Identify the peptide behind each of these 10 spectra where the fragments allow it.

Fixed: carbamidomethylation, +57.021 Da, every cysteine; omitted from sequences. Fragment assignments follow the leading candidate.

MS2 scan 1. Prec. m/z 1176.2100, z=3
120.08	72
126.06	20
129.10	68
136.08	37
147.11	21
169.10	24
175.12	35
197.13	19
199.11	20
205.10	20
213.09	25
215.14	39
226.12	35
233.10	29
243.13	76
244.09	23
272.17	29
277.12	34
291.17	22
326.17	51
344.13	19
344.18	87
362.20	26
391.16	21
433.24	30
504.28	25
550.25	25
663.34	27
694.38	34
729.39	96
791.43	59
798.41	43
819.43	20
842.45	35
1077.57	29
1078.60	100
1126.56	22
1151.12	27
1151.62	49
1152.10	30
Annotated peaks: 729.39 y8; 344.18 b3; 243.13 b2; 120.08 immonium F; 129.10 y1-H2O; 326.17 b3-H2O; 798.41 y9-H3PO4; 215.14 a2; 136.08 immonium Y; 226.12 int PQ; 277.12 int FE; 694.38 int PPEEIK; 433.24 y5; 233.10 int TM; 663.34 int PPPEEI; 362.20 y4; 550.25 int PPPEE; 504.28 y6; 244.09 int EN; 291.17 y3; 147.11 y1; 205.10 int TM-CO; 197.13 int PV
Leading candidate: LETMFENYPPPEEIKS[+79.9663]PVATFKS[+79.9663]PQAAAGSK via the M+2 peak
Match probability: 65%
Other contenders: LETMFENYPPPEEIKSPVAT[+79.9663]FKS[+79.9663]PQAAAGSK via the M+2 peak, 20%
Precursor neutral mass: 3525.608 Da (M+2 peak)

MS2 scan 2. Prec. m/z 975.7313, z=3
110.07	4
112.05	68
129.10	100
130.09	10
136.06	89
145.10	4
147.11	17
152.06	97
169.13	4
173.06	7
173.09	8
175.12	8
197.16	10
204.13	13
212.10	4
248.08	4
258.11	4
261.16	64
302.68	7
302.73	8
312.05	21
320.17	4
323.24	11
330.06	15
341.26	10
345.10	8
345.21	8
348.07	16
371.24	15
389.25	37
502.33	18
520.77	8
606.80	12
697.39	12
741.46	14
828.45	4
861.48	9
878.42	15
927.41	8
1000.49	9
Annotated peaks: 129.10 y1-H2O; 261.16 y3; 389.25 y4; 502.33 y5; 147.11 y1; 371.24 y8-H3PO4(2+); 741.46 y8-H3PO4; 204.13 y2; 323.24 b3-H2O; 130.09 y1-NH3; 341.26 b3; 1000.49 b9; 345.10 int GDGD; 828.45 b7
Leading candidate: KVLTEQEGDGDGDGDGDS[+79.9663]DDGS[+79.9663]IIKGGK via the M+1 peak
Match probability: 90%
Modified residues: phosphorylation on S18 and phosphorylation on S22 | Precursor neutral mass: 2924.172 Da (M+1 peak)

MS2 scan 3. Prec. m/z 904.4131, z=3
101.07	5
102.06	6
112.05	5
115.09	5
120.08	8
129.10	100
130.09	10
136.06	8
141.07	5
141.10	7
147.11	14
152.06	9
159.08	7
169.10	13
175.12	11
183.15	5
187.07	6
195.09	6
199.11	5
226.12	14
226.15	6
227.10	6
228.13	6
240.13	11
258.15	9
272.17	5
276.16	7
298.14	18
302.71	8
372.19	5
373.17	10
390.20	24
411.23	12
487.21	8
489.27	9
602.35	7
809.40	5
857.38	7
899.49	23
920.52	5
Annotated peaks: 129.10 y1-H2O; 390.20 y3; 899.49 y8; 298.14 b3-NH3; 147.11 y1; 411.23 int PAEL; 130.09 y1-NH3; 373.17 y3-NH3; 258.15 y2-H2O; 489.27 y4; 487.21 b5; 276.16 y2; 159.08 a2; 602.35 y5; 857.38 b18-H3PO4(2+); 102.06 immonium E; 187.07 b2; 372.19 b4
Leading candidate: GEKGDSSAGSRPDSAT[+79.9663]EVPAELVNEK via the M+1 peak
Match probability: 25%
Other contenders: GEKGDS[+79.9663]SAGSRPDSATEVPAELVNEK via the M+1 peak, 20%; GEKGDSSAGSRPDS[+79.9663]ATEVPAELVNEK via the M+1 peak, 20%; GEKGDSS[+79.9663]AGSRPDSATEVPAELVNEK via the M+1 peak, 15%
Precursor neutral mass: 2710.217 Da (M+1 peak)

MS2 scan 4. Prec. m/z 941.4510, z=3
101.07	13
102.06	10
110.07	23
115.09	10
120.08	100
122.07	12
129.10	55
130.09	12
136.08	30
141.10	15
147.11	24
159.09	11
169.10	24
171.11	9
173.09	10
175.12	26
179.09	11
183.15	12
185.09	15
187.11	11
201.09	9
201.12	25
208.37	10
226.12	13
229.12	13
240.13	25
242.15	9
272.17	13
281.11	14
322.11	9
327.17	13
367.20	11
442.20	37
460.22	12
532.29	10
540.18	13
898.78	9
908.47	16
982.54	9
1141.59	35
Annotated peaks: 442.20 b4-H3PO4; 1141.59 y21(2+); 136.08 immonium Y; 175.12 y1; 908.47 prec-H3PO4(3+); 327.17 b3-H3PO4; 540.18 b4; 272.17 y2; 159.09 immonium W; 982.54 y8-NH3
Leading candidate: RS[+79.9663]TDPSPASPTSPSWSTPTLPYRPR via the M+1 peak
Match probability: 35%
Other contenders: RST[+79.9663]DPSPASPTSPSWSTPTLPYRPR via the M+1 peak, 20%
Precursor neutral mass: 2821.331 Da (M+1 peak)

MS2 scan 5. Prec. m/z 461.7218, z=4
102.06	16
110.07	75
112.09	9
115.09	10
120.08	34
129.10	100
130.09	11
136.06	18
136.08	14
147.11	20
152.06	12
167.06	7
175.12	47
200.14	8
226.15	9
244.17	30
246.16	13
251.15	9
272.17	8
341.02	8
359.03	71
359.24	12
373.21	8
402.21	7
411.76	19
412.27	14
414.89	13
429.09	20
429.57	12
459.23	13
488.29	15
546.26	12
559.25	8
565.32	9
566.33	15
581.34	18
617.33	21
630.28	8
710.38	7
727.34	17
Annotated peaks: 110.07 immonium H; 175.12 y1; 120.08 b2-NH3(2+); 581.34 b5; 102.06 immonium E; 459.23 y5-H3PO4; 546.26 y6-H3PO4; 112.09 immonium R-NH3; 402.21 y4-H3PO4; 710.38 b6
Leading candidate: VRLPDEHLHTSGS[+79.9663]ASR via the M+2 peak
Match probability: 15%
Other contenders: VRLPDEHLHTSGSAS[+79.9663]R via the M+2 peak, 15%
Precursor neutral mass: 1842.858 Da (M+2 peak)

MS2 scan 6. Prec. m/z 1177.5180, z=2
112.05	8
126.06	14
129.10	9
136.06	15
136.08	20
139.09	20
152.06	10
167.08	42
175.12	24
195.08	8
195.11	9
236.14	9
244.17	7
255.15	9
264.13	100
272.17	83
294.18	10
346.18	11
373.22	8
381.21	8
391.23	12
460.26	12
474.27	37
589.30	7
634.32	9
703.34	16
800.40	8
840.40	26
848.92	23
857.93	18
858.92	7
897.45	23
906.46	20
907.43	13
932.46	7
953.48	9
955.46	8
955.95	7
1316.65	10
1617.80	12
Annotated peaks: 272.17 y2; 474.27 y4; 840.40 y7; 175.12 y1; 136.08 immonium Y; 906.46 y17-H3PO4(2+); 857.93 y16-H3PO4(2+); 703.34 y6; 1617.80 y15-H3PO4; 391.23 int PPPV; 346.18 b3-H3PO4; 294.18 int PPV; 195.11 int PP; 953.48 y8; 255.15 y2-NH3; 373.22 y3; 955.46 y17(2+); 381.21 int PPVS; 589.30 y5
Leading candidate: IYS[+79.9663]PPPVSSS[+79.9663]PQLHNDTTPR via the M+1 peak
Match probability: 45%
Other contenders: IYS[+79.9663]PPPVSS[+79.9663]SPQLHNDTTPR via the M+1 peak, 35%; IYS[+79.9663]PPPVS[+79.9663]SSPQLHNDTTPR via the M+1 peak, 15%
Precursor neutral mass: 2353.021 Da (M+1 peak)

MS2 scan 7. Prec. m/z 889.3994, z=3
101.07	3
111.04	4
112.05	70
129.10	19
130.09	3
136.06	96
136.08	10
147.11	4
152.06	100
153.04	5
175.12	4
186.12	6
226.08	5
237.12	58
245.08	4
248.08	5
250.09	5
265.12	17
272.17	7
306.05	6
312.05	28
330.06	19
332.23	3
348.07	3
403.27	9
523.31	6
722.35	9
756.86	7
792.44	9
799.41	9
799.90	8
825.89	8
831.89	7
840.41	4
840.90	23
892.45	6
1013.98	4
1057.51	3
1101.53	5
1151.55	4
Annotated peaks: 237.12 a2; 129.10 y1-H2O; 265.12 b2; 136.08 immonium Y; 799.41 y16-H3PO4(2+); 403.27 y4; 892.45 y18-H3PO4(2+); 147.11 y1; 1013.98 y20-H3PO4(2+); 1151.55 y23-H3PO4(2+); 1057.51 y21-H3PO4(2+); 130.09 y1-NH3; 332.23 y3
Leading candidate: TYTSSNESVSGATRPPS[+79.9663]ETNDAGKK via the M+2 peak
Match probability: 30%
Other contenders: TYTSSNESVSGATRPPSET[+79.9663]NDAGKK via the M+2 peak, 20%; TYTSSNESVS[+79.9663]GATRPPSETNDAGKK via the M+2 peak, 20%; TYTSSNESVSGAT[+79.9663]RPPSETNDAGKK via the M+2 peak, 15%
Precursor neutral mass: 2665.176 Da (M+2 peak)

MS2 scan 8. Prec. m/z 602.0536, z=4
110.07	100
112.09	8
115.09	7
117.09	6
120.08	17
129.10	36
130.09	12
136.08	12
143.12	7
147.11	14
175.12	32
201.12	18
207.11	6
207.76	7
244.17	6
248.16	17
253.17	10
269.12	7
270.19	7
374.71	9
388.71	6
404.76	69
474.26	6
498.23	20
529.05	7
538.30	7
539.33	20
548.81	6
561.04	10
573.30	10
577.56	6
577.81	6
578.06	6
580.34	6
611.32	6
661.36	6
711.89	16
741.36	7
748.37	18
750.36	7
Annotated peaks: 110.07 immonium H; 404.76 y7(2+); 175.12 y1; 539.33 y5; 498.23 b4; 748.37 b6; 711.89 y13-H3PO4(2+); 112.09 immonium R-NH3; 269.12 b2-NH3; 270.19 int LR; 578.06 prec-H3PO4(4+) M+2; 611.32 b5; 577.81 prec-H3PO4(4+) M+1; 661.36 y12-H3PO4(2+); 577.56 prec-H3PO4(4+)
Leading candidate: ERPDLHHTLS[+79.9663]SEDLRPPAVR
Match probability: 45%
Other contenders: ERPDLHHTLSS[+79.9663]EDLRPPAVR, 30%; ERPDLHHT[+79.9663]LSSEDLRPPAVR, 10%
Precursor neutral mass: 2404.185 Da

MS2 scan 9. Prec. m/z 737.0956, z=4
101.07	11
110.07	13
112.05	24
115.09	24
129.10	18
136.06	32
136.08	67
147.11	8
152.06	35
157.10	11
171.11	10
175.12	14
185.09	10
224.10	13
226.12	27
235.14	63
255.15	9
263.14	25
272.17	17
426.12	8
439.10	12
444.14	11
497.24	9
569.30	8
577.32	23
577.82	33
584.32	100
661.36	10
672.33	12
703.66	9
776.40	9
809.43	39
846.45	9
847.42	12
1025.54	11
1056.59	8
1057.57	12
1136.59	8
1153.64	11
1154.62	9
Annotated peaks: 584.32 y5; 136.08 immonium Y; 235.14 a2; 809.43 y7; 226.12 int QP; 263.14 b2; 272.17 y2; 175.12 y1; 110.07 immonium H; 157.10 int SP-CO; 101.07 immonium Q; 185.09 int SP; 255.15 y2-NH3; 1136.59 y10
Leading candidate: YVTSNS[+79.9663]PTSPTTVQQHAQQPQPSQPR via the M+1 peak
Match probability: 20%
Other contenders: YVTSNSPTS[+79.9663]PTTVQQHAQQPQPSQPR via the M+1 peak, 20%; YVTS[+79.9663]NSPTSPTTVQQHAQQPQPSQPR via the M+1 peak, 5%
Precursor neutral mass: 2944.353 Da (M+1 peak)

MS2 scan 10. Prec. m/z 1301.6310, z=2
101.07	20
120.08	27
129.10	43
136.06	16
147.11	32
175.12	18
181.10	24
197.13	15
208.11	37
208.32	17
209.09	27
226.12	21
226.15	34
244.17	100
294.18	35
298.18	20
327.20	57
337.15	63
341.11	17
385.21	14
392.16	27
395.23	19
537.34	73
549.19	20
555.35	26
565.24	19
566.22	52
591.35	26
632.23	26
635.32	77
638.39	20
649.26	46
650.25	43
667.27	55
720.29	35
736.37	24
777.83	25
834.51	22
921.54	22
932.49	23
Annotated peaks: 244.17 y2; 635.32 y5; 537.34 y5-H3PO4; 337.15 b3-NH3; 327.20 y3-H3PO4; 667.27 b6-NH3; 566.22 b5-NH3; 129.10 y1-H2O; 208.11 b2-H2O; 226.15 y2-H2O; 147.11 y1; 209.09 b2-NH3; 392.16 int PLT[+79.9663]; 736.37 y6; 932.49 y8; 834.51 y8-H3PO4; 921.54 y9-H3PO4; 226.12 b2; 101.07 a1; 638.39 y6-H3PO4; 298.18 int ISP; 565.24 b5-H2O; 395.23 int PVTP; 197.13 int PV; 385.21 int SPVT
Leading candidate: QPQNDTAEAGDDLIISPVTPLT[+79.9663]PK via the M+2 peak
Match probability: 90%
Modified residues: phosphorylation on T22 | Precursor neutral mass: 2601.247 Da (M+2 peak)

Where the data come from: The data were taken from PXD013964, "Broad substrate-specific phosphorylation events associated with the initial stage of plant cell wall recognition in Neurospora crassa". The sample is from Neurospora crassa. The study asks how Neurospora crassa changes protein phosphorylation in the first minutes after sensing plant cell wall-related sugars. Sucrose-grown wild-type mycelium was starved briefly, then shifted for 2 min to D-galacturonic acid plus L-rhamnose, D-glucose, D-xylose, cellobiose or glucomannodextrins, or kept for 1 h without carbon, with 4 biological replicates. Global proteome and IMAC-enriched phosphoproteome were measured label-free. The sample was digested using trypsin. The mass spectrometer used for acquisition was Q Exactive.